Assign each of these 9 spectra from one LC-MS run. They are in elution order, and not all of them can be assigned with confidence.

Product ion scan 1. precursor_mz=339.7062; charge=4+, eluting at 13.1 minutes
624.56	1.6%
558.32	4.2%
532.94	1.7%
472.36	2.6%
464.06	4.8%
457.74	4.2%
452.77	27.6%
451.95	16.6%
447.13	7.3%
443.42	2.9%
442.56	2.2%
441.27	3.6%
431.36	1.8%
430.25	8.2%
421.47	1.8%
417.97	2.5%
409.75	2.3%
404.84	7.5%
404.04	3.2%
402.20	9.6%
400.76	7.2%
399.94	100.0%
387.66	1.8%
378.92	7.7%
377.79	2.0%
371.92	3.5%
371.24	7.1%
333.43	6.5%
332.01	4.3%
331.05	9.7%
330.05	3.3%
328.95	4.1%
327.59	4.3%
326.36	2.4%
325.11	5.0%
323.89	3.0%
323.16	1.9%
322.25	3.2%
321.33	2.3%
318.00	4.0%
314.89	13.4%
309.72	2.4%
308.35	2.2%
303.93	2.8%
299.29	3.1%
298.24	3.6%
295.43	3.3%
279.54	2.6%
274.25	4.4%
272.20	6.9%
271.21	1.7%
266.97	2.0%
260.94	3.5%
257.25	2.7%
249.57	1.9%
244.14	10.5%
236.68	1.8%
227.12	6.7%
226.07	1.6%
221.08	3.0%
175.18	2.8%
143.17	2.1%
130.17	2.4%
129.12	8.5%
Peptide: SRWKGIRPTVR (98%)
Ion assignments:
175.18: y1
244.14: b2
274.25: y2
314.89: y5++
399.94: y7++
402.20: a3
430.25: b3
431.36: b3 iso1
472.36: y4
558.32: b4

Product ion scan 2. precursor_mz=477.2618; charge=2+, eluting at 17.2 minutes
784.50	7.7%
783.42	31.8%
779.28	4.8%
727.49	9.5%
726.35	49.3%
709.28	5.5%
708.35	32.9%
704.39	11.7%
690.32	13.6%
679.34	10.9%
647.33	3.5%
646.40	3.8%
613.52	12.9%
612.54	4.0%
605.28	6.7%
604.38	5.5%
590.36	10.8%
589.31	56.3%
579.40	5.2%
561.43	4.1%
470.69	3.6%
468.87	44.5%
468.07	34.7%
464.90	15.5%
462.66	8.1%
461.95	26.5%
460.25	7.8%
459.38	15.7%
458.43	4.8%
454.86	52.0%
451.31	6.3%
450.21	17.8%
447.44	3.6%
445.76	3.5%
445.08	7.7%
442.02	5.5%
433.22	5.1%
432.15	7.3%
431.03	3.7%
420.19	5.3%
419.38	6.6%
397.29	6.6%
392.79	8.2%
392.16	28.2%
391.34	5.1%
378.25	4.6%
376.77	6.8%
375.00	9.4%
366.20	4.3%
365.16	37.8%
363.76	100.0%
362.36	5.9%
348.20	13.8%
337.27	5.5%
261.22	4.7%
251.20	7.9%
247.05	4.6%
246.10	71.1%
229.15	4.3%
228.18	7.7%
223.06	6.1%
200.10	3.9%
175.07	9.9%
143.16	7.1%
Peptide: no confident match

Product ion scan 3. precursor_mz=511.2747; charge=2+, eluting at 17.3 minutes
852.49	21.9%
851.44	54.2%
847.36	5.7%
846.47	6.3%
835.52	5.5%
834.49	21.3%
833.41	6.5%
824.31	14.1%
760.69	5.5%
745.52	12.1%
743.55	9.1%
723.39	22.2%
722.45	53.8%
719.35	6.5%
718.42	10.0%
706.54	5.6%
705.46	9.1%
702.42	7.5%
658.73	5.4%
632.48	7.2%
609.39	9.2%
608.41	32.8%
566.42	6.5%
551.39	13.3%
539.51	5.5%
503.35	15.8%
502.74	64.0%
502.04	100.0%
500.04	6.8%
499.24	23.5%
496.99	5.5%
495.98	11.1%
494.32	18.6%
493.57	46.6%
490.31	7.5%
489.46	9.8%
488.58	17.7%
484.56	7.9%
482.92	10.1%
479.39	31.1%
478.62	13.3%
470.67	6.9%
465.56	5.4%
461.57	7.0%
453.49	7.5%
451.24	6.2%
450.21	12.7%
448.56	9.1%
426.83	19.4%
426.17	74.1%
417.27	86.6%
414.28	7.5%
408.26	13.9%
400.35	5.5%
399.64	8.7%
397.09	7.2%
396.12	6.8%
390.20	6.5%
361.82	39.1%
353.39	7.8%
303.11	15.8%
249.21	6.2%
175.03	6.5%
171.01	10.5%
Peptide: GIENGTFKR (99%)
Ion assignments:
171.01: b2
175.03: y1
303.11: y2
361.82: y6++
396.12: b4-H2O
414.28: b4
426.17: y7++
450.21: y3
482.92: y8++
502.04: precursor-H2O++
551.39: y4
608.41: y5
609.39: y5 iso1
702.42: b7-NH3
719.35: b7
722.45: y6
723.39: y6 iso1
833.41: y7-H2O
851.44: y7
852.49: y7 iso1

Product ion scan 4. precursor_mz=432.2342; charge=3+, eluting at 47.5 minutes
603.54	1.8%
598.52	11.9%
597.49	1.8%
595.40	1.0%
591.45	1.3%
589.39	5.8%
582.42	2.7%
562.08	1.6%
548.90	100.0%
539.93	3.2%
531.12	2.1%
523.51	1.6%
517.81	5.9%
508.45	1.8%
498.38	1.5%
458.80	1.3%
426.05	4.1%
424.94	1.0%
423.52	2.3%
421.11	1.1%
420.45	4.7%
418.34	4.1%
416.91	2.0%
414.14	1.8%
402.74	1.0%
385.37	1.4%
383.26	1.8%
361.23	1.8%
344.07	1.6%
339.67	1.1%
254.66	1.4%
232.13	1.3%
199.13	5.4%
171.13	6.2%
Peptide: unknown

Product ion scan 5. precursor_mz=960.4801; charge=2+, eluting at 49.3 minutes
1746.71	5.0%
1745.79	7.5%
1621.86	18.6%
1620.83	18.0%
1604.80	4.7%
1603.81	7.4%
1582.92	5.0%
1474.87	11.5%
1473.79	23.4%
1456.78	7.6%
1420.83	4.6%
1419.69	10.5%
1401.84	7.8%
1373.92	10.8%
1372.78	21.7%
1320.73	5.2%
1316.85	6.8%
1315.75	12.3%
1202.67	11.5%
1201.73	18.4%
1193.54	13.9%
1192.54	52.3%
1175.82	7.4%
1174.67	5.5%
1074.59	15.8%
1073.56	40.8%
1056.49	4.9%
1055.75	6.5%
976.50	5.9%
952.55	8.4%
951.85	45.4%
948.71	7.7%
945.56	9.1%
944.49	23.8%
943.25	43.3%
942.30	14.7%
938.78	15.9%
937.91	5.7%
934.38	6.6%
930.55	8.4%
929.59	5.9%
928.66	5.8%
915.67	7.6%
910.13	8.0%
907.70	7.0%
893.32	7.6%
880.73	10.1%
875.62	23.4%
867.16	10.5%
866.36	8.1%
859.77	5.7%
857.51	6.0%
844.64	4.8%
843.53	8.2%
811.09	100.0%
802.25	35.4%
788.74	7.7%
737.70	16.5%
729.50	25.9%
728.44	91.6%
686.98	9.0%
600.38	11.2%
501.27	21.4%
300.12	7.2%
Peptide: not identified

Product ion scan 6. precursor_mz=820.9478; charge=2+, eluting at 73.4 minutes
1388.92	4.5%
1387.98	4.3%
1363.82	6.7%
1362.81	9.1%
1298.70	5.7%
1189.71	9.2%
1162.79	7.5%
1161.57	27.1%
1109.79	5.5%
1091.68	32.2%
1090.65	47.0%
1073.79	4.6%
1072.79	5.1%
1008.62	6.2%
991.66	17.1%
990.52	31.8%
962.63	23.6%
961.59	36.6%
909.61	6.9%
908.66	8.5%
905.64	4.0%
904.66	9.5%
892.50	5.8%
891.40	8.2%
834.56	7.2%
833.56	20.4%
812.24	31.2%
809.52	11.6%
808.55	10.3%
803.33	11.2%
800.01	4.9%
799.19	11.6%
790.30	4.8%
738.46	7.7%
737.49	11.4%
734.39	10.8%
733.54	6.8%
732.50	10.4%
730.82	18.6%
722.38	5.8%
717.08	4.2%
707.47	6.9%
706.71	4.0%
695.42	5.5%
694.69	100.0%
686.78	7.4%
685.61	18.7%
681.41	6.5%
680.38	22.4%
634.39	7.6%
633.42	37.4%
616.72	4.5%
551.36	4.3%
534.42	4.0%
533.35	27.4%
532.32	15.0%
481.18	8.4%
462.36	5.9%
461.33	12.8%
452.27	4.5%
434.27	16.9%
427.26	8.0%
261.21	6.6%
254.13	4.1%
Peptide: unidentified

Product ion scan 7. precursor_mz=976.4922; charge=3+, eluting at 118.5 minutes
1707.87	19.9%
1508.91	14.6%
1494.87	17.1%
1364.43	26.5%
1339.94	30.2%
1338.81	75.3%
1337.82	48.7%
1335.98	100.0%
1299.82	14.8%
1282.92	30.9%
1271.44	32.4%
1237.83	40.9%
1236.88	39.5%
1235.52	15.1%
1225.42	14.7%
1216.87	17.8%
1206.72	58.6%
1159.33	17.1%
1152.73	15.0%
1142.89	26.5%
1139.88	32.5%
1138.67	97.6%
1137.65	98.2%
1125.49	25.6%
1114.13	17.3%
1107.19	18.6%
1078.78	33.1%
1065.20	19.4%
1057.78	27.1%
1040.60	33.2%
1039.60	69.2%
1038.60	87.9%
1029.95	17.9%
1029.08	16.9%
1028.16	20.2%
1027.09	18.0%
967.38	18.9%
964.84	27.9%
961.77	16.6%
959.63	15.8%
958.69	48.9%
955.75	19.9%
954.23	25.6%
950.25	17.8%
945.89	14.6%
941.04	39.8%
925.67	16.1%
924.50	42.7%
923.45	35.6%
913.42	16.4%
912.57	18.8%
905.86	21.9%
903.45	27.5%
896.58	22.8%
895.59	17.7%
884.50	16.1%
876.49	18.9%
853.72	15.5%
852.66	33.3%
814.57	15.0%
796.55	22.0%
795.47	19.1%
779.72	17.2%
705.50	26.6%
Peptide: unassigned

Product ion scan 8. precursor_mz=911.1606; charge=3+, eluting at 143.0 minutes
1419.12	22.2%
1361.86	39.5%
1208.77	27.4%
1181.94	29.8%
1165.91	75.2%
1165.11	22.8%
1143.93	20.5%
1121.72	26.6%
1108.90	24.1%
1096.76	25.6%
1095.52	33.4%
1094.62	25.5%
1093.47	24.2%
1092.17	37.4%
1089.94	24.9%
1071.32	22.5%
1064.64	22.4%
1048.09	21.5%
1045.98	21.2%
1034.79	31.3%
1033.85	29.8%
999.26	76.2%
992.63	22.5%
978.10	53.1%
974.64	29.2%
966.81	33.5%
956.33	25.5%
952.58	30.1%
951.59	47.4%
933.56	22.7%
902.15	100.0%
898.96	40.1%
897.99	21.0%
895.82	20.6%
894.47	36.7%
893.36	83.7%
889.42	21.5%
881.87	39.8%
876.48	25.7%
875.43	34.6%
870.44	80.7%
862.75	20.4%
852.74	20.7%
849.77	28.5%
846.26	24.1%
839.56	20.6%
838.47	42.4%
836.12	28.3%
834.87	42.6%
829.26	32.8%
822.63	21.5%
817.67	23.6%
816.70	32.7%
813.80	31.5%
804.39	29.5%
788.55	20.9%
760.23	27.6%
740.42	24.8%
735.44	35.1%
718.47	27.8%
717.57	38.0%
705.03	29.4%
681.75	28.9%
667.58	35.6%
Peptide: no peptide assigned

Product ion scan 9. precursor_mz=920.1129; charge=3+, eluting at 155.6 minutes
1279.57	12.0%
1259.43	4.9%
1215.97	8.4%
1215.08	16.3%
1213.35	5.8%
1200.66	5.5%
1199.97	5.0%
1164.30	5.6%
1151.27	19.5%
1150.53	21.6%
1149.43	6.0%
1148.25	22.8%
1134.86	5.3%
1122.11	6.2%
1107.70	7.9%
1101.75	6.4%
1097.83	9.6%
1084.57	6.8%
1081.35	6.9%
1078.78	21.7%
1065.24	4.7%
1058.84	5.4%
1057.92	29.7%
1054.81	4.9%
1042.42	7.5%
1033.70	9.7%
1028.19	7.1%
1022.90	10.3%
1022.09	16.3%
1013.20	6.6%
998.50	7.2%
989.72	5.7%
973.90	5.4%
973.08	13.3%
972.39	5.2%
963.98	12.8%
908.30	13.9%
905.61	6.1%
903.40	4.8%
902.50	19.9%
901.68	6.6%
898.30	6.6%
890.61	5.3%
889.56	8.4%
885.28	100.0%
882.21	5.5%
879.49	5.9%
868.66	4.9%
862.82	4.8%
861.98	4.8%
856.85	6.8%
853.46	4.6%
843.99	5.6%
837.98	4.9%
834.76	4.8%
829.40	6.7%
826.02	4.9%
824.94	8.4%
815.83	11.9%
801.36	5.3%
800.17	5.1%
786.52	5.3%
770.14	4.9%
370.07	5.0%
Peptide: no peptide assigned

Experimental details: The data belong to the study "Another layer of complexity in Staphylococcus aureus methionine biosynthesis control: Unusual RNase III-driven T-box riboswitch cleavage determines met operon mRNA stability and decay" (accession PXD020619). This one is from Staphylococcus aureus subsp. aureus str. Newman. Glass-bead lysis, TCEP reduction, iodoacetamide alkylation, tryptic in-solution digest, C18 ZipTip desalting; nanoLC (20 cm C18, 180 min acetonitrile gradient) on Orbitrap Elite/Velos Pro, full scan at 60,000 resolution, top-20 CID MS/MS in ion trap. Sample details: strain: Newman; material: cells; medium: chemically defined medium without methionine; treatment: methionine addition after methionine deprivation; dose: 10 mM methionine; time: 240 min after methionine addition; method: Orbitrap Elite, label-free. Protein digestion was performed with trypsin. Fragmentation by CID. Fragment masses are of low resolution, good to about 0.5 m/z.